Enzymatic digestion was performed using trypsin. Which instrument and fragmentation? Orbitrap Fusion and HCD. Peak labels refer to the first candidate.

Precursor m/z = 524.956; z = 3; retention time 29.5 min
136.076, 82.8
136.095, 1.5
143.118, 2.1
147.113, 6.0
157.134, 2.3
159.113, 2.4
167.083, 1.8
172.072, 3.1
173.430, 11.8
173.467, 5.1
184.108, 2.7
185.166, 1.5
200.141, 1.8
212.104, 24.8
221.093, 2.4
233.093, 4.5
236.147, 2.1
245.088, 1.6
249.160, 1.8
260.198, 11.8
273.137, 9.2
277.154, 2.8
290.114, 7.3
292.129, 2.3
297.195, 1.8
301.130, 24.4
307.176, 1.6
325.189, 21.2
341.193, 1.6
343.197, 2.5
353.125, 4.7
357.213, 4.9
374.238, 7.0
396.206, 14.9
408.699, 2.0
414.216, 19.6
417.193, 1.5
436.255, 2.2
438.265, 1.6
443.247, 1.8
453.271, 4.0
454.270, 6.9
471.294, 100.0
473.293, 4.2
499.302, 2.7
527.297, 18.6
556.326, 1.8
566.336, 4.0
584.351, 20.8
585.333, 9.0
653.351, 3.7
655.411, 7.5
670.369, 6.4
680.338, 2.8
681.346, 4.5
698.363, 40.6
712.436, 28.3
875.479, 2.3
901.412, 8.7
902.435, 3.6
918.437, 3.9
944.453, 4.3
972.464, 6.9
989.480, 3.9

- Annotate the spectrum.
  147.11: y1, 260.20: y2, 374.24: y3, 471.29: y4, 236.15: y4++, 655.41: y6, 712.44: y7, 301.13: b2, 414.22: b3, 527.30: b4, 698.36: b6, 918.44: b8, 989.48: b9, 357.21: y3-NH3, 454.27: y4-NH3, 396.21: b3-H2O, 680.34: b6-H2O, 681.35: b6-NH3, 901.41: b8-NH3, 972.46: b9-NH3, 273.14: a2, 499.30: a4, 670.37: a6, 172.07: int GN, 184.11: int PN-CO, 212.10: int PN, 221.09: int YG, 249.16: int YL-CO, 277.15: int YL, 292.13: int YGA, 325.19: int IPN, 136.08: imm Y

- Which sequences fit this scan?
  HYLLGNYGAIPNLK, probability 99%

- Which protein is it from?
  ATPase AAA-type core domain-containing protein (HMPREF0397_1131, D5RD46), residues 401 to 414.

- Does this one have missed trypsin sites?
  It has none.

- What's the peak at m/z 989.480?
  What appears at m/z 989.480 is b9, namely the first 9 residues (HYLLGNYGA), charge 1+.